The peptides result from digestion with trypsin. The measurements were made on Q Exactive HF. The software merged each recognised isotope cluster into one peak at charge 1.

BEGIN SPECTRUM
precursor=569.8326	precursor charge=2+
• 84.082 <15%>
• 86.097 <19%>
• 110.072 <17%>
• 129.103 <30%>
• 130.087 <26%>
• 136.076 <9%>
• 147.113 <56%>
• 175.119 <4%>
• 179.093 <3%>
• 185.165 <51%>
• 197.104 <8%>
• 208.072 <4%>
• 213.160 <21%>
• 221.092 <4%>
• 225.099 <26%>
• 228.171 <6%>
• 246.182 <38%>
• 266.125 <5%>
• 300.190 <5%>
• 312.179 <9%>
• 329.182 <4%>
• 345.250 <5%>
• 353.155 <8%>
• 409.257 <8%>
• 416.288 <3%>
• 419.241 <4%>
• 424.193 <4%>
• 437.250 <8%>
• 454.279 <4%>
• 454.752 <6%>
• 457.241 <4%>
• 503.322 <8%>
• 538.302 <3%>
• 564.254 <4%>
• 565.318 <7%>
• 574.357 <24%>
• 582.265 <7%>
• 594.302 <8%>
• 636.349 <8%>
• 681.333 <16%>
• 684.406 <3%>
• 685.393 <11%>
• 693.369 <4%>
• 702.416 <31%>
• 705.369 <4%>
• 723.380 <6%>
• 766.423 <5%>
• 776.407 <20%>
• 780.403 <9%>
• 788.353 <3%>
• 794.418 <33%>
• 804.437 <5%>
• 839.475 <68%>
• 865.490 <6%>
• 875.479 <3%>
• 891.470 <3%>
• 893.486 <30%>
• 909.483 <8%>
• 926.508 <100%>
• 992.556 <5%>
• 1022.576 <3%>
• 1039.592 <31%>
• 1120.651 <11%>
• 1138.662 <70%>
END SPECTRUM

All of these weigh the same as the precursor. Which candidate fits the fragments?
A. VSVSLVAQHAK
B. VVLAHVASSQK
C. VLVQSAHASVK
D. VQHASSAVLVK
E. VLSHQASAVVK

E, i.e. VLSHQASAVVK.

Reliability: firm, 99%
Marked peaks:
84.082  imm(K-NH3)
86.097  imm(L/I)
110.072  imm(H)
129.103  y1-H2O
130.087  y1-NH3
147.113  y1
185.165  a2
197.104  internal-SH-CO
213.160  b2
225.099  internal-SH
228.171  y2-H2O
246.182  y2
266.125  internal-HQ
300.190  b3
329.182  internal-ASAV
345.250  y3
353.155  internal-SHQ
409.257  a4
416.288  y4
419.241  b4-H2O
424.193  internal-SHQA
437.250  b4
454.752  y9-H2O(2+)
503.322  y5
574.357  y6
636.349  b6
684.406  y7-H2O
685.393  y7-NH3
702.416  y7
705.369  b7-H2O
723.380  b7
766.423  a8
776.407  b8-H2O
794.418  b8
839.475  y8
865.490  a9
875.479  b9-H2O
893.486  b9
909.483  y9-NH3
926.508  y9
992.556  b10
1039.592  y10
1138.662  prec